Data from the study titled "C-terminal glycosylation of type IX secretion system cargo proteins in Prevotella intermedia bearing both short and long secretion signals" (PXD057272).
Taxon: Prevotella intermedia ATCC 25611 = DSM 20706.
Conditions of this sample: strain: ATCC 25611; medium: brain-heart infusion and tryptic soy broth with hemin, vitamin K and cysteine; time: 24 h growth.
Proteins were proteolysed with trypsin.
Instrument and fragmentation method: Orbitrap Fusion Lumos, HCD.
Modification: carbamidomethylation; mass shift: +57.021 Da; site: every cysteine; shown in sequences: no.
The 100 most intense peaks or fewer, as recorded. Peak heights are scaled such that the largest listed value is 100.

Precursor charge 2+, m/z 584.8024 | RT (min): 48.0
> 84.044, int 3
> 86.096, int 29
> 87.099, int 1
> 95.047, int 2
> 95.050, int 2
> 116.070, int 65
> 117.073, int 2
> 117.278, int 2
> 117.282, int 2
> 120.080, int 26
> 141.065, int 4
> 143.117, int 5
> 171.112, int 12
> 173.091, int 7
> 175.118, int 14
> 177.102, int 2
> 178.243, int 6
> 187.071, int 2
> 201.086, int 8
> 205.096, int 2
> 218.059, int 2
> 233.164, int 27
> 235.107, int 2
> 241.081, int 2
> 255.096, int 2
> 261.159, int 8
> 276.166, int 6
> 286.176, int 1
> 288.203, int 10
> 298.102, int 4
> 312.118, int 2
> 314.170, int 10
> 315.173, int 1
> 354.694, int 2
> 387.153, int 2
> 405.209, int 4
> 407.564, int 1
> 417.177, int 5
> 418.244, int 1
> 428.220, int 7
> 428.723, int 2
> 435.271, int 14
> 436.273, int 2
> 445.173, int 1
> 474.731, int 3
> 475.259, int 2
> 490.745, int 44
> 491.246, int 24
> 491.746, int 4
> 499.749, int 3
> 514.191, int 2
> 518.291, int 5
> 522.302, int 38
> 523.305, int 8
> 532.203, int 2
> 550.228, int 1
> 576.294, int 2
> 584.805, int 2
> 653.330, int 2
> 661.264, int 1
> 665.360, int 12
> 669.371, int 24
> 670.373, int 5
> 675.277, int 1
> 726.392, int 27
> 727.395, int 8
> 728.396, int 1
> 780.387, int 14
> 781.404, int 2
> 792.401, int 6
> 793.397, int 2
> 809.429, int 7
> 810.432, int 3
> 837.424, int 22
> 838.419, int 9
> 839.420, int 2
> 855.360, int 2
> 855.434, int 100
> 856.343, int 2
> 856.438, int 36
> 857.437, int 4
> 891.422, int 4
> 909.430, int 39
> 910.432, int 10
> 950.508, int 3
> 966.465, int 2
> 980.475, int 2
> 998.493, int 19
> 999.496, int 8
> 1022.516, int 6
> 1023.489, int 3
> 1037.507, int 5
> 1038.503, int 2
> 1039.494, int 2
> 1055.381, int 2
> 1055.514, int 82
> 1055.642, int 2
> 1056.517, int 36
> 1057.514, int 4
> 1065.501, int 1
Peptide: LGE(me)EGFSFLR, good
Modifications: methylation on E3
Elemental formula: C54H81N13O16
Mass error: -1.9 ppm
Bonds covered: 9 of 9
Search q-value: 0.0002
Peak identities: E-H2O immonium = 84.044 | L/I immonium = 86.096 | L/I immonium iso1 = 87.099 | F immonium = 120.080 | a2 = 143.117 | b2 = 171.112 | internal GE(me)-CO = 173.091 | y1 = 175.118 | internal GF-CO = 177.102 | internal EG = 187.071 | internal GE(me) = 201.086 | internal GF = 205.096 | internal FL-CO = 233.164 | internal FS = 235.107 | internal FL = 261.159 | a3 = 286.176 | y2 = 288.203 | b3 = 314.170 | b3 iso1 = 315.173 | y6-H2O^2 = 354.694 | internal GE(me)EG = 387.153 | y3-NH3 = 418.244 | y7^2 = 428.220 | y7^2 iso1 = 428.723 | y3 = 435.271 | y3 iso1 = 436.273 | y8-H2O^2 = 490.745 | y8-H2O^2 iso1 = 491.246 | y8-H2O^2 iso2 = 491.746 | y8^2 = 499.749 | y4 = 522.302 | y4 iso1 = 523.305 | precursor-NH3^2 = 576.294 | precursor^2 = 584.805 | y5 = 669.371 | y5 iso1 = 670.373 | y6 = 726.392 | y6 iso1 = 727.395 | y6 iso2 = 728.396 | y7-H2O = 837.424 | y7 = 855.434 | y7 iso1 = 856.438 | y7 iso2 = 857.437 | y8-H2O = 980.475 | y8 = 998.493 | y8 iso1 = 999.496 | y9-H2O = 1037.507 | y9-H2O iso1 = 1038.503 | y9 = 1055.514 | y9 iso1 = 1056.517 | y9 iso2 = 1057.514